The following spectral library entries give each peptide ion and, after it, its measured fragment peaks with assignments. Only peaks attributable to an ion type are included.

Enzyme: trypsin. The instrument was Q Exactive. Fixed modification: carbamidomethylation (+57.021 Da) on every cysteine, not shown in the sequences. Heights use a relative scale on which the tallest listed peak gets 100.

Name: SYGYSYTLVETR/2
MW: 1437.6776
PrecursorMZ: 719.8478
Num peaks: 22
136.076 62 Y immonium
175.119 9 y_1
193.098 10 internal-YG-CO
215.140 2 internal-TL
221.092 6 internal-YG
223.108 100 a_2
233.092 1 b_2-H2O
251.103 27 b_2
259.140 3 y_2-NH3
265.118 2 internal-YT
276.167 23 y_2
290.114 4 b_3-H2O
308.124 26 b_3
334.141 3 internal-SYT-H2O
352.151 3 internal-SYT
388.183 2 y_3-NH3
405.210 6 y_3
504.279 11 y_4
617.366 9 y_5
881.475 22 y_7
968.506 51 y_8
1188.590 48 y_10
Probability correct: 99%